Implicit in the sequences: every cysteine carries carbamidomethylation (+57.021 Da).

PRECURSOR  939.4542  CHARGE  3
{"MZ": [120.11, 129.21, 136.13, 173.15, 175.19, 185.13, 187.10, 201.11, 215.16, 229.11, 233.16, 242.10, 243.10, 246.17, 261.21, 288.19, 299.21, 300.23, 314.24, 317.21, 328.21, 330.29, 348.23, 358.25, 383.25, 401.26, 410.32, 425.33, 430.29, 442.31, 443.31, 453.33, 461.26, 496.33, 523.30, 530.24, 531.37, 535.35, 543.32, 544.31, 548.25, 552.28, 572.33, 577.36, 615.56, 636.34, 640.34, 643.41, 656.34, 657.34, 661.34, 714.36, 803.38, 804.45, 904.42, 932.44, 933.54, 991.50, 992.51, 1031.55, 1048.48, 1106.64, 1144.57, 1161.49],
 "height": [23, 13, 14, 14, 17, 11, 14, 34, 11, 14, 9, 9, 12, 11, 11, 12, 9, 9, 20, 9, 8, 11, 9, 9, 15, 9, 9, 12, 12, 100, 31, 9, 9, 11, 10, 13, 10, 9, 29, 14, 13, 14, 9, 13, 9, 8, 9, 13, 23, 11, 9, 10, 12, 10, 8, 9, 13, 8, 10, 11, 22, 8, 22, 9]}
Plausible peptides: {"AEIFSLFAENNMELTDSTM[Oxidation]LTPGIR": "50%", "AEIFSLFAENNMELTDSTM[Oxidation]LTPGLR": "50%"}
Mass alone cannot separate the I and L versions.
Peak labels (first sequence): 175.19 = y1, 288.19 = y2, 442.31 = y4, 543.32 = y5, 656.34 = y6, 803.38 = y7, 991.50 = y9, 1106.64 = y10, 201.11 = b2, 314.24 = b3, 461.26 = b4, 548.25 = b5, 661.34 = b6, 328.21 = y3-NH3, 530.24 = b5-H2O, 173.15 = a2 or y3^2, 904.42 = y8 or b16-H2O^2, 933.54 = precursor-H2O^3, 120.11 = immonium F, 443.31 = y4 M+1, 544.31 = y5 M+1, 657.34 = y6 M+1

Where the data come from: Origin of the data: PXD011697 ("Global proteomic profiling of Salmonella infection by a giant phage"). Taxon: Salmonella phage SPN3US. Experimental condition: material: cells; medium: M9CA medium with glucose. Proteins were subjected to digestion with trypsin. Tandem mass spectra were obtained on Orbitrap Fusion Lumos. Fragment masses are of low resolution, good to about 0.5 m/z.